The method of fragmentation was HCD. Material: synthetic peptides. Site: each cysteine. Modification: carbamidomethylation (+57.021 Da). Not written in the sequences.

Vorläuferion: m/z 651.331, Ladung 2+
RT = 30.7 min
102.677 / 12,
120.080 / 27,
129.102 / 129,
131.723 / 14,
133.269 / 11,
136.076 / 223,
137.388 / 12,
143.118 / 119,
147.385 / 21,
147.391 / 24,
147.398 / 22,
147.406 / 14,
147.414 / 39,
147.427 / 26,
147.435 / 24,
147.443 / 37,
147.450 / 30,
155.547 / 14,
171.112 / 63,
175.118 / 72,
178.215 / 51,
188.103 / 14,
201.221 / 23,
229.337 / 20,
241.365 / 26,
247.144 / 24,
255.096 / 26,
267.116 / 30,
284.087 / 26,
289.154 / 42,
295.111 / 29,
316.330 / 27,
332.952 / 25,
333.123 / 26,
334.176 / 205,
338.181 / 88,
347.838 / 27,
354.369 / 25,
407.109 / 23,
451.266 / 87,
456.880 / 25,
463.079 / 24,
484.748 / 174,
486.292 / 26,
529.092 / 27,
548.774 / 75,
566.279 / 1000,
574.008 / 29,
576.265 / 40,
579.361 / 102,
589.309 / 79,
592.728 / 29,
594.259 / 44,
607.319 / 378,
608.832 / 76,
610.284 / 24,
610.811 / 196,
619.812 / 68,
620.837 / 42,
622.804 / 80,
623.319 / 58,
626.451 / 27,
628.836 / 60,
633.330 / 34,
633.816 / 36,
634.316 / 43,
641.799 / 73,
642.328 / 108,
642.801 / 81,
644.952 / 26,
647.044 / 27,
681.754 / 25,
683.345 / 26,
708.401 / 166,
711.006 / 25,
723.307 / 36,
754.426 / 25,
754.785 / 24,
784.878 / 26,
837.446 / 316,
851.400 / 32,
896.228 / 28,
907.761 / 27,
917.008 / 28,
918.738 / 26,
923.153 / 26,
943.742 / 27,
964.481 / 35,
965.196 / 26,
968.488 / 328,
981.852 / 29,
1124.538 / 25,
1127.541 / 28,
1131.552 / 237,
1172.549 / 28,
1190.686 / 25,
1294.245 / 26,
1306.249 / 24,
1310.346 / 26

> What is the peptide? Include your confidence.
GIYMEEKLYR
Confidence: almost certain

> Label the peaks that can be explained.
  136.076 immonium Y
  143.118 a2
  171.112 b2
  175.118 y1
  267.116 int. YM-CO
  295.111 int. YM
  334.176 b3
  338.181 y2
  451.266 y3
  484.748 y7++
  566.279 y8++
  579.361 y4
  594.259 b5
  642.328 p-H2O++
  708.401 y5
  723.307 b6
  837.446 y6
  851.400 b7
  964.481 b8
  968.488 y7
  1127.541 b9
  1131.552 y8

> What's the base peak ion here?
The peak at m/z 566.279 is assigned to y8++, which represents the last 8 residues (YMEEKLYR), charge 2+.